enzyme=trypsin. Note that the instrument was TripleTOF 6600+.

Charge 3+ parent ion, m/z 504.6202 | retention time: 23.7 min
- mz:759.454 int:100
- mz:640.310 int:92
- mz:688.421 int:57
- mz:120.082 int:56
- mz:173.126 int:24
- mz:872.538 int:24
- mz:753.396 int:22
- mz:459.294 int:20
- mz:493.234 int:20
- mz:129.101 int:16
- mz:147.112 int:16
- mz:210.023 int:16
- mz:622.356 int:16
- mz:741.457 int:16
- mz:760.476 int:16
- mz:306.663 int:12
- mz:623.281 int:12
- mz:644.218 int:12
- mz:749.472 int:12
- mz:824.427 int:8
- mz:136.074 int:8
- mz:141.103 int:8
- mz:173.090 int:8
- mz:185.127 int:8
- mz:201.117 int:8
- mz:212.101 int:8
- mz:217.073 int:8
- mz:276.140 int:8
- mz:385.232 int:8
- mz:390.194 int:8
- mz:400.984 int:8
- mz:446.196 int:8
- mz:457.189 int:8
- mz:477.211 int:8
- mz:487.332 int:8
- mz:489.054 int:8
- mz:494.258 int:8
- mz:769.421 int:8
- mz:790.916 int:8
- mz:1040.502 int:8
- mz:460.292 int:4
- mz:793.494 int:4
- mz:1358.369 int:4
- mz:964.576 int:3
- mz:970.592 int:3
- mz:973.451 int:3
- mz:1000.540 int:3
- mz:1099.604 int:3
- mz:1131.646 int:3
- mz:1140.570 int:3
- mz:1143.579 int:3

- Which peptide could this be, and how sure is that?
  KYNSFIASEVLIK (99%)

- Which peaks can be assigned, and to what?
  759.454 (y7) | 640.310 (b5) | 688.421 (y6) | 120.082 (F immonium) | 872.538 (y8) | 753.396 (b6) | 493.234 (b4) | 129.101 (y1-H2O) | 147.112 (y1) | 741.457 (y7-H2O) | 623.281 (b5-NH3) | 824.427 (b7) | 136.074 (Y immonium) | 185.127 (IA internal) | 1040.502 (b9)

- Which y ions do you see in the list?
  y1, y6, y7 and y8.

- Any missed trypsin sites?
  1, after K1.

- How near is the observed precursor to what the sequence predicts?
  The calculated m/z is 504.6205, so the error is -0.5 ppm.

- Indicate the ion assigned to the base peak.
  What appears at m/z 759.454 is y7, namely the last 7 residues (ASEVLIK), charge 1+.